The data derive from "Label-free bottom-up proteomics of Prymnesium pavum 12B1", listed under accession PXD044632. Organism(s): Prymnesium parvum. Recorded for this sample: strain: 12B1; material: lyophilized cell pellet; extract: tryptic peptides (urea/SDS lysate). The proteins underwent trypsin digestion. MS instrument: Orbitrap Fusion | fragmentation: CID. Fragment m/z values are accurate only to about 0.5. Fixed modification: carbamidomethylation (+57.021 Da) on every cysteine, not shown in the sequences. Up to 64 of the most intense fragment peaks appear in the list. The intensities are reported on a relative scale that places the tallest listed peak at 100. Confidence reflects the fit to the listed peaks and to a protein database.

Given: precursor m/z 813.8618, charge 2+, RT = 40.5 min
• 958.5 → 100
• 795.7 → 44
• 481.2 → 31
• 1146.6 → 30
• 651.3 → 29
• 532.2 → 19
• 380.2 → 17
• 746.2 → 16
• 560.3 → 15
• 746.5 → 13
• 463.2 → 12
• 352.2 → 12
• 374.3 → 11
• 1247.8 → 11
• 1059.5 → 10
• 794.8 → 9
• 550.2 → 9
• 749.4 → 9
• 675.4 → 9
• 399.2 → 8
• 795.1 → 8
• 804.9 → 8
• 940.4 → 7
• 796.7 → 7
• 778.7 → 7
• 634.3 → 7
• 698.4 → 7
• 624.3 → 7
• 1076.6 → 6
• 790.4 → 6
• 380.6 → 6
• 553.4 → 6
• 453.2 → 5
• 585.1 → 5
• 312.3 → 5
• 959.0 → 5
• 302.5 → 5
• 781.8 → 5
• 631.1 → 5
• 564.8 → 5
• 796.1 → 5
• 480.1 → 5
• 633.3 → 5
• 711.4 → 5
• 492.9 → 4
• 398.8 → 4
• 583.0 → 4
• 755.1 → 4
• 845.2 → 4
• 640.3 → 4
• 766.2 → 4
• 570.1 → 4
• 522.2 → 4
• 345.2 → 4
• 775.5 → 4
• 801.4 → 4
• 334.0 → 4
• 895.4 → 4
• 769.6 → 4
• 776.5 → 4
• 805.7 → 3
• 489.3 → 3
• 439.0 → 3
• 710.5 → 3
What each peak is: {"a3": 352.2, "y3": 374.3, "b3": 380.2, "a4": 453.2, "b4-H2O": 463.2, "b4": 481.2, "y4": 489.3, "b5-H2O": 550.2, "y5": 560.3, "y12²⁺": 624.3, "b6-H2O": 651.3, "y6": 675.4, "y7": 746.5, "y14²⁺ or b7-NH3": 749.4, "p-H2O²⁺": 804.9, "y9-H2O": 940.4, "y9": 958.5, "y10": 1059.5, "y11": 1146.6, "y12": 1247.8}
Potential peptides:
- (ac)-SSYTSTPDADADARK 99%
PTMs: acetylation on the N-terminus
Chemical formula: C66H103N19O29
Calculated monoisotopic mass: 1625.7169 Da
Matched intensity: 55%
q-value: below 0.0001
Source protein: Uncharacterized protein (AB1Y20_022619, A0AB34JK58)
Residues: 2-16
Order taken from the database: S1-Y3, P7-D8, A13-K15